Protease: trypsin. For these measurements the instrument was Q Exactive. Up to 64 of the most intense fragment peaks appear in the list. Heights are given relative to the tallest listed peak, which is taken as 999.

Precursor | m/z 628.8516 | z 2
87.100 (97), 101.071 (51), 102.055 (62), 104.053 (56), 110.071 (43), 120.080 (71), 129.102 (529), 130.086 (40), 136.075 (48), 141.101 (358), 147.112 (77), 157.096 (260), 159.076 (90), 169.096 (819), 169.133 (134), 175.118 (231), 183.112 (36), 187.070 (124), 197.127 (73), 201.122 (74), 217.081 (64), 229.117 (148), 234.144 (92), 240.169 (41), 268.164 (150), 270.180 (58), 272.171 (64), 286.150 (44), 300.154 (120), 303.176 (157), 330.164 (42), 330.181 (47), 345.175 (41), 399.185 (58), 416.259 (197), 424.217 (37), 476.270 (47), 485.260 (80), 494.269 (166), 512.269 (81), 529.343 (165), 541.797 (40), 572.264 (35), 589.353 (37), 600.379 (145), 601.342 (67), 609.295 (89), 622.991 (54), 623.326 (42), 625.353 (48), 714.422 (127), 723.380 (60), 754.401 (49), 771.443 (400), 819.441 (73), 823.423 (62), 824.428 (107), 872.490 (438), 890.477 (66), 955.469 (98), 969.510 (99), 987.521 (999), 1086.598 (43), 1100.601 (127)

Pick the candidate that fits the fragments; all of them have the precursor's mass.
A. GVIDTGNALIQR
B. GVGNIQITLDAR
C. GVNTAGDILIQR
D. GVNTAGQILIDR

A fits best. Matched b and y ions by option: 12 for A, 3 for B, 6 for C and 3 for D.

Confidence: confident
Labelled peaks: 101.071 [immonium Q]; 129.102 [a2+]; 157.096 [b2+]; 159.076 [int. TG]; 175.118 [y1+]; 201.122 [int. ID-CO]; 217.081 [int. DT]; 229.117 [int. ID]; 270.180 [b3+]; 286.150 [y2-NH3+]; 303.176 [y2+]; 330.164 [int. IDT]; 416.259 [y3+]; 485.260 [y9-H2O++]; 529.343 [y4+]; 541.797 [y10-H2O++]; 600.379 [y5+]; 714.422 [y6+]; 771.443 [y7+]; 823.423 [b9-H2O+]; 872.490 [y8+]; 969.510 [y9-H2O+]; 987.521 [y9+]; 1100.601 [y10+]